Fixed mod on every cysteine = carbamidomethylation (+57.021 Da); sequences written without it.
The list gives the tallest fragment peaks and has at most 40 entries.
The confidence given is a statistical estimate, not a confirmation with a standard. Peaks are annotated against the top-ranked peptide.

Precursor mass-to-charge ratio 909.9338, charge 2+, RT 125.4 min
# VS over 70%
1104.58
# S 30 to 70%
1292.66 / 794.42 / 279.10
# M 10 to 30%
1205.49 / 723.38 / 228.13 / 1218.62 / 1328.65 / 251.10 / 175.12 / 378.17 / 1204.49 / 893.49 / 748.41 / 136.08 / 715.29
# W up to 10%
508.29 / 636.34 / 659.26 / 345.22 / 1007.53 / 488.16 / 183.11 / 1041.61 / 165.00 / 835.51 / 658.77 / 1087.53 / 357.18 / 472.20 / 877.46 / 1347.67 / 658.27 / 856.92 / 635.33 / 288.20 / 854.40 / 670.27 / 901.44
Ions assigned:
immonium Y: 136.08
y1: 175.12
b2: 228.13
y2: 288.20
y3: 345.22
b3: 357.18
b4: 472.20
internal-NT(+27.99)DE: 488.16
y4: 508.29
y5: 636.34
b6: 715.29
y6: 723.38
y7: 794.42
y8: 893.49
y9: 1007.53
y10: 1104.58
y11: 1218.62
y12: 1347.67
What it could be:
- LNT(+27.99)DENPNVASQYGIR, probability 0.90
PTMs: formylation on T3
Calculated mass: 1817.8544 Da
Backbone bonds with an ion: 14 of 15
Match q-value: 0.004
Measured neutral mass: 1817.853 Da

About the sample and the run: Conditions of this sample: organism: Synechococcus; treatment: cyanophage infection. Digested with trypsin. Instrument: Q Exactive, HCD.